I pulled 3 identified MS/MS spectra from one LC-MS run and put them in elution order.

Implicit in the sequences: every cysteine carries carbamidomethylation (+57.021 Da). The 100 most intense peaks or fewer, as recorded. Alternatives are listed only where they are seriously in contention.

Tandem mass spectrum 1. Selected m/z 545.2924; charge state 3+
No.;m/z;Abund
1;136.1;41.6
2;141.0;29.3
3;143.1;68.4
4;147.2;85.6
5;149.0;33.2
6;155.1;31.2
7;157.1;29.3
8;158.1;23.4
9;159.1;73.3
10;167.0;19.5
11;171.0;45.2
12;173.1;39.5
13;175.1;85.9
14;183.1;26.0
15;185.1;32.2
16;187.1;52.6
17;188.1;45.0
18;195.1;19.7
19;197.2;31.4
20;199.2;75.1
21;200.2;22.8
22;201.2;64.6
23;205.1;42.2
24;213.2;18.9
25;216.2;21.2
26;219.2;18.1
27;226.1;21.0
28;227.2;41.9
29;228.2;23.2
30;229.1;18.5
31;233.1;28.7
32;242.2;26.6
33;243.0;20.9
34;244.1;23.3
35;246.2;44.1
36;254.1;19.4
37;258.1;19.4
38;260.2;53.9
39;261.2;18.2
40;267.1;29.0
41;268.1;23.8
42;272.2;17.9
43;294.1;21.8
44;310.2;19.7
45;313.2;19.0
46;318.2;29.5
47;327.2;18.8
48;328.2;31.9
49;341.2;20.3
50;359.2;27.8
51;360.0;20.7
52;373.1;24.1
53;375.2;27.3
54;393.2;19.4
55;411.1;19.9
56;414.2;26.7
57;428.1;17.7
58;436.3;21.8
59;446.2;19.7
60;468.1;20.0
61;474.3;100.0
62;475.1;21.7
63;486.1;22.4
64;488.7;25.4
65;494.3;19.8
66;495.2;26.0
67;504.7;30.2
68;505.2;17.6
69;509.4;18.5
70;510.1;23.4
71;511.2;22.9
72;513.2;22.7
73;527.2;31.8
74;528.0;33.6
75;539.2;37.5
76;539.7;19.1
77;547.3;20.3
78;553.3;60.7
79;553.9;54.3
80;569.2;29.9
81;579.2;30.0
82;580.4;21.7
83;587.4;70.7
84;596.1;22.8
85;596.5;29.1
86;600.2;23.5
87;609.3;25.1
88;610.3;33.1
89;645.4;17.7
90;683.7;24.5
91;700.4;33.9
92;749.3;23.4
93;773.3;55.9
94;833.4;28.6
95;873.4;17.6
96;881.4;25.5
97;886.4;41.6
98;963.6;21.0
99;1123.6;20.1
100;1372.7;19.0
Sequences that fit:
1) VAPGWCVDRPHLVK 0.99
Marked peaks: 143.1: a2, 147.2: y1, 159.1: immonium W, 171.0: b2, 246.2: y2, 341.2: y3-18, 359.2: y3, 683.7: y11^2+, 749.3: y6, 963.6: y8, 1123.6: y9

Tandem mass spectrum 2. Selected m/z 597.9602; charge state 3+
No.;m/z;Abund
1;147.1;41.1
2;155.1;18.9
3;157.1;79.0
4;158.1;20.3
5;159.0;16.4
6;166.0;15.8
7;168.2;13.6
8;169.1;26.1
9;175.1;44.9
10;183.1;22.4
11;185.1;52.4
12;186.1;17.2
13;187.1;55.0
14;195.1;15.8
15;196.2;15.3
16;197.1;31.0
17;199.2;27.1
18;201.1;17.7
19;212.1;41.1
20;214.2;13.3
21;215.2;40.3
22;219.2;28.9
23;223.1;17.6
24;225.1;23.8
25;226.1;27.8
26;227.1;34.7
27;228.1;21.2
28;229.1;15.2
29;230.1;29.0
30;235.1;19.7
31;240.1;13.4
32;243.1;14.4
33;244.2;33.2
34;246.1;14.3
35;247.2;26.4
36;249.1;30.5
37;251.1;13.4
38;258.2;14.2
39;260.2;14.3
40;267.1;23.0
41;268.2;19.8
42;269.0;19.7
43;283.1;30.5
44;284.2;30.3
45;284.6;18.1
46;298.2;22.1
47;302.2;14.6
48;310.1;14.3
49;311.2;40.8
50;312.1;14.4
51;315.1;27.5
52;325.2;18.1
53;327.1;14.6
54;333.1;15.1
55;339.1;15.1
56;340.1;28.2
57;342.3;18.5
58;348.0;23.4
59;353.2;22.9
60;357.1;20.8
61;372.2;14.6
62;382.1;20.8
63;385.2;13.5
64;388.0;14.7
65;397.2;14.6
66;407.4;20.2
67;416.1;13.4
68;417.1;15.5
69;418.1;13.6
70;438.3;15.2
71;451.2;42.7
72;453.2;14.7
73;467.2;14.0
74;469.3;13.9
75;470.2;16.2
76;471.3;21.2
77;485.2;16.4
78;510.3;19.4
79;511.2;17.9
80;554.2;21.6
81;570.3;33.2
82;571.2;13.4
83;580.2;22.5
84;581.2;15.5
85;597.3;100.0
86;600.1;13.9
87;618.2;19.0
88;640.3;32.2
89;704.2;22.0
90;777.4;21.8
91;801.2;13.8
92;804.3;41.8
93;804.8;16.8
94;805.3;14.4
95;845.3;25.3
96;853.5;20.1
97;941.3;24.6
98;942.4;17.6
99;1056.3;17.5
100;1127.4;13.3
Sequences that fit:
1) AIVFYAADHGESINER 0.90
Marked peaks: 157.1: a2 or y1-18, 175.1: y1, 185.1: b2, 471.3: y8^2+, 618.2: y5, 804.3: y7, 941.3: y8, 942.4: y8 iso1, 1127.4: y10

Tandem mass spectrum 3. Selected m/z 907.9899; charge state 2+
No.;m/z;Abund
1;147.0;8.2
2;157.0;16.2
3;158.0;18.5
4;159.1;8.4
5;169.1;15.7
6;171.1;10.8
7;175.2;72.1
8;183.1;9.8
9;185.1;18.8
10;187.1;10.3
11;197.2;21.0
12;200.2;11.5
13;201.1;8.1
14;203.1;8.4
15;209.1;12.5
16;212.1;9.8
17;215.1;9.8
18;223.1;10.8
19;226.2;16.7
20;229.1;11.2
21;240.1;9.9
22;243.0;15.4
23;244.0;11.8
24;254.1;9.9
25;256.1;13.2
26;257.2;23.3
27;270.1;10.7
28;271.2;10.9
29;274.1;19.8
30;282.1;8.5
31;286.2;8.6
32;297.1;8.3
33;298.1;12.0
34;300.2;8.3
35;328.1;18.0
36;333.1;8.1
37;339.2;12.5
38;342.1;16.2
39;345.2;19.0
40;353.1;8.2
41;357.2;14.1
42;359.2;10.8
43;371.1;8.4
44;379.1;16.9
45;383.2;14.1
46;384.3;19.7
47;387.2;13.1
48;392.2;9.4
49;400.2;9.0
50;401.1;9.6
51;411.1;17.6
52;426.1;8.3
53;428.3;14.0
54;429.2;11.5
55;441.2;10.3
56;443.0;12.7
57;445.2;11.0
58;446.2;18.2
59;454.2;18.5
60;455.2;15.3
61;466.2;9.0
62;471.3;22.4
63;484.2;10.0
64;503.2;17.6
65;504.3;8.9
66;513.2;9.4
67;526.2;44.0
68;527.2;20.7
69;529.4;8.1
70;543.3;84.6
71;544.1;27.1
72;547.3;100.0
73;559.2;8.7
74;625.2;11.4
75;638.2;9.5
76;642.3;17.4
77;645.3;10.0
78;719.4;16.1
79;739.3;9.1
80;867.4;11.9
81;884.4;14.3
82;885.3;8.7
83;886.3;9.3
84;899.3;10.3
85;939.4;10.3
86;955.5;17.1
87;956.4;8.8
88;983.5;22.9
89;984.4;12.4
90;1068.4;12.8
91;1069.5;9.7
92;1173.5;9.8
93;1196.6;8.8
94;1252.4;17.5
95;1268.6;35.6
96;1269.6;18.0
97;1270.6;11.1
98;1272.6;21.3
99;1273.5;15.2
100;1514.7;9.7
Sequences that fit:
1) RGTLDVNQVIGDTTAVR 0.99
Marked peaks: 157.0: y1-18, 158.0: y1-17, 175.2: y1, 256.1: y2-18, 257.2: y2-17, 274.1: y2, 297.1: b3-18, 298.1: b3-17, 345.2: y3, 400.2: a4, 428.3: b4, 446.2: y4, 466.2: y9^2+, 526.2: b5-17, 527.2: b5-17 iso1, 543.3: b5, 544.1: b5 iso1, 547.3: y5, 625.2: b6-17, 642.3: b6, 645.3: y6-17, 719.4: y7, 739.3: b7-17, 867.4: b8-17, 884.4: b8, 885.3: b8 iso1, 983.5: b9, 984.4: b9 iso1, 1173.5: y11, 1268.6: b12, 1269.6: b12 iso1, 1272.6: y12, 1273.5: y12 iso1

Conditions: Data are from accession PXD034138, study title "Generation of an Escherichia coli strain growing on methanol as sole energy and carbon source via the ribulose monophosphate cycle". The biological material was derived from Escherichia coli. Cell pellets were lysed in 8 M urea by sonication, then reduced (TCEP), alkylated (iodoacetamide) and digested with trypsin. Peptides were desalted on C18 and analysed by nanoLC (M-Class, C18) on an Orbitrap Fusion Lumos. Sample details: material: cells. The proteins had been digested by trypsin. Run on Orbitrap Fusion Lumos. The fragment scans are low resolution (about ±0.5 m/z).